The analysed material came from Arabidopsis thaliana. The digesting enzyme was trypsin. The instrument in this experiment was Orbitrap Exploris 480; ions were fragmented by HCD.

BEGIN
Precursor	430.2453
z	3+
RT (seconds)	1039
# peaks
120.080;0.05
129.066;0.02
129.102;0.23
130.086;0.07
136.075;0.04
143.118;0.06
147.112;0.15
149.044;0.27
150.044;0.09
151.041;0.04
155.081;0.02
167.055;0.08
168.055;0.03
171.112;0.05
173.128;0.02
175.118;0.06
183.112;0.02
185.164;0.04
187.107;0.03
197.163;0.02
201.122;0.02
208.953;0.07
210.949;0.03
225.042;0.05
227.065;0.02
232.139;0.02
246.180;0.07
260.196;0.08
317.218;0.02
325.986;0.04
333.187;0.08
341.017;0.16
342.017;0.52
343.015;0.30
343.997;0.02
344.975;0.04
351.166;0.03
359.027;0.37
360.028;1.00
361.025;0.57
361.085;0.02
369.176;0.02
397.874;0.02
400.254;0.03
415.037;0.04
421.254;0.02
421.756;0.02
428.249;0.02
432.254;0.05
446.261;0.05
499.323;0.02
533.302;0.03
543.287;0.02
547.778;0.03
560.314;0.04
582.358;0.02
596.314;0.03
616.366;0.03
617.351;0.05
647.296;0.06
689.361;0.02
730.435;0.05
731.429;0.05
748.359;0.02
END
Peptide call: KTAVVTEQVTGR 90%
Error: -0.5 ppm
Matched intensity: 6%
Bond coverage: 8 of 11
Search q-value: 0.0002
Source protein: Aldose 1-epimerase (T23J7.130, Q9STT3)
Location: 273-284
Precursor neutral mass: 1287.714 Da
Residues the ladder does not order: K1-V4
Annotation: 333.187: y3, 175.118: y1, 432.254: y4, 560.314: y5, 400.254: b4, 582.358: b6-H2O, 232.139: y2, 499.323: b5, 689.361: y6, 543.287: y5-NH3